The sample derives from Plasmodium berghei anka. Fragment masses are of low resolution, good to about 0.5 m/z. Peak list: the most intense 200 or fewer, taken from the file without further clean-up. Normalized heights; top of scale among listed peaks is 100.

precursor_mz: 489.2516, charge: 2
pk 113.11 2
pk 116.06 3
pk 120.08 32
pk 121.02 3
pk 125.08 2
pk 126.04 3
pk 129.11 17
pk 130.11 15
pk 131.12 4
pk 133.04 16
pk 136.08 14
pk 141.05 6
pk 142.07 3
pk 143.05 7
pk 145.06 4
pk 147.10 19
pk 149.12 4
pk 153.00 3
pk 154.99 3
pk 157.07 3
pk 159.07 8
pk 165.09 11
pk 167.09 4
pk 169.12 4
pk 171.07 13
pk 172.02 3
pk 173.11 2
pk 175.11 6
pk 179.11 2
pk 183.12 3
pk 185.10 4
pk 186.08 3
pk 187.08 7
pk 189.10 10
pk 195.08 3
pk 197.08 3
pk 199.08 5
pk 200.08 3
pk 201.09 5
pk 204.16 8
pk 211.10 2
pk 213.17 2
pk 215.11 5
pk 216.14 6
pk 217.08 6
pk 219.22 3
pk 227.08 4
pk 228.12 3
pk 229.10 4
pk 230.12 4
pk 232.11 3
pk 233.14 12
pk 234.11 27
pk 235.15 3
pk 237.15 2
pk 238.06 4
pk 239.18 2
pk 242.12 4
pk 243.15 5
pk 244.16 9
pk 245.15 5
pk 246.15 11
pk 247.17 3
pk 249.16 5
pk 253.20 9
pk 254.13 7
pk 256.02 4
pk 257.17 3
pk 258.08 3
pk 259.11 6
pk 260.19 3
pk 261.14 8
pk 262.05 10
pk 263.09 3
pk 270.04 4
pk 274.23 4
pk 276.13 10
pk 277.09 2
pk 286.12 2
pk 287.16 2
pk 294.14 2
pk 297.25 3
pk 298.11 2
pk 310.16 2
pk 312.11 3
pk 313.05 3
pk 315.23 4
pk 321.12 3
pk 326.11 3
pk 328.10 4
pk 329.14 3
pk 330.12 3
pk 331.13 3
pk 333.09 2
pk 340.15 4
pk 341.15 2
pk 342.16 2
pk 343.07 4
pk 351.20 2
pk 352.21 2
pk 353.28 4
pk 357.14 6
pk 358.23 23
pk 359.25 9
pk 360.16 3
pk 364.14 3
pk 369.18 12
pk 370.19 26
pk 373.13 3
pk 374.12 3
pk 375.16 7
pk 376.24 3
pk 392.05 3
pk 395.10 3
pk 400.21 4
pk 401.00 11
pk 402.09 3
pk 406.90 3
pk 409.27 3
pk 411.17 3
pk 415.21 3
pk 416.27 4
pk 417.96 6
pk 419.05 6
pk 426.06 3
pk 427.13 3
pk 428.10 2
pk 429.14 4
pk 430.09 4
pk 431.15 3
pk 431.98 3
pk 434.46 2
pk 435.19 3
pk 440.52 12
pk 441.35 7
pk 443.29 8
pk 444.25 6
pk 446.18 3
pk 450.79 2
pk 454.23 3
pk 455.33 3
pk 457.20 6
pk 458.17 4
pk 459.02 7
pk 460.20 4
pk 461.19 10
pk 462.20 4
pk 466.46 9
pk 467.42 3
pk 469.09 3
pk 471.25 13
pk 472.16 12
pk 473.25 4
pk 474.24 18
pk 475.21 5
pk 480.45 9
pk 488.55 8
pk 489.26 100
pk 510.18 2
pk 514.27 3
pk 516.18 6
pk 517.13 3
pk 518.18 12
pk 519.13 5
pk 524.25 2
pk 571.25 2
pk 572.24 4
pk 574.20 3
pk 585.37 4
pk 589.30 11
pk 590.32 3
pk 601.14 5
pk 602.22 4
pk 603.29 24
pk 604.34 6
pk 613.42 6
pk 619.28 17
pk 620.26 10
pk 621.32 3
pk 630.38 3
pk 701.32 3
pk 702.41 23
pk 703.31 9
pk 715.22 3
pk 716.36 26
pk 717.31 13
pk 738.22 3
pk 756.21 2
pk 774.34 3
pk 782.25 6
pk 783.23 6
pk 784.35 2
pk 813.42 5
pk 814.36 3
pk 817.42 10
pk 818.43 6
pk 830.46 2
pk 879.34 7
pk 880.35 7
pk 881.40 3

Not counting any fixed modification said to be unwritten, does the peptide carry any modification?
Affirmative: carbamidomethylation on C1.

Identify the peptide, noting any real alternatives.
C(+57.02)TIEDLVK (confident, 99%)

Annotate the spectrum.
129.11  y1-H2O
133.04  a1
147.10  y1
234.11  a2
246.15  y2
262.05  b2
357.14  b3-H2O
359.25  y3
360.16  y3+i
375.16  b3
474.24  y4
475.21  y4+i
480.45  prec-H2O^2
603.29  y5
604.34  y5+i
619.28  b5
716.36  y6
717.31  y6+i
817.42  y7
818.43  y7+i

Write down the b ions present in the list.
b2, b3 and b5.

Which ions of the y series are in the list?
y1, y2, y3, y4, y5, y6 and y7.

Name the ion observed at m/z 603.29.
The peak at m/z 603.29 is assigned to y5, which represents the last 5 residues (EDLVK), charge 1+.